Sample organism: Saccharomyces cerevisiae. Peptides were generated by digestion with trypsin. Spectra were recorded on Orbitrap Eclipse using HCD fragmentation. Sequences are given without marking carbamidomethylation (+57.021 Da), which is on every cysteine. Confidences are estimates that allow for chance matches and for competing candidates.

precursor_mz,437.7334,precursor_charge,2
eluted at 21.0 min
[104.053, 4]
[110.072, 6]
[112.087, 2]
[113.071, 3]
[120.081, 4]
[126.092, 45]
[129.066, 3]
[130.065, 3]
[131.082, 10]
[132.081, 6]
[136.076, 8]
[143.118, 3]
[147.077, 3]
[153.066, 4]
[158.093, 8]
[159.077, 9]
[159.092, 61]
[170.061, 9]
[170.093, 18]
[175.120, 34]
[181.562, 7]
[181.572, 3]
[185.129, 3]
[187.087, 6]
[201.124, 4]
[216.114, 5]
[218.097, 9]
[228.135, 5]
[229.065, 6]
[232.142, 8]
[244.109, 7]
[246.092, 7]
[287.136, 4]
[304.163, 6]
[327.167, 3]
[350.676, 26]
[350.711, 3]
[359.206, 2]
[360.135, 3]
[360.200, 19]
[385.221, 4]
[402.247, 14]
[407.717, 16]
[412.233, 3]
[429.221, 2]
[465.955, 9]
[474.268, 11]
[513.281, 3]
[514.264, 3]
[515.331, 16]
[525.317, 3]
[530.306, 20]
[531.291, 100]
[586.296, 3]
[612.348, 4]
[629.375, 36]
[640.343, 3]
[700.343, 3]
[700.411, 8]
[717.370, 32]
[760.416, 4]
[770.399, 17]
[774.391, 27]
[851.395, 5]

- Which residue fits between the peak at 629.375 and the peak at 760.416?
  The gap comes to 131.041. The residue that fits is methionine (M), residue mass 131.040.

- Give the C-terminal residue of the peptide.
  Arginine [R].

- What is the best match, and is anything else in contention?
  NMNIK[+42.0106]GR, confident, 99%

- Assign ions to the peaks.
  175.120 = y1, 232.142 = y2, 402.247 = y3, 515.331 = y4, 629.375 = y5, 760.416 = y6, 246.092 = b2, 360.135 = b3, 700.343 = b6, 350.676 = b6^2+, 158.093 = y1-NH3, 385.221 = y3-NH3, 612.348 = y5-NH3, 229.065 = b2-NH3, 218.097 = a2, 429.221 = precursor-NH3^2+, 104.053 = Imm-M, 112.087 = Imm-R-NH3, 126.092 = Imm-K(ac)-NH3, 143.118 = Imm-K(ac)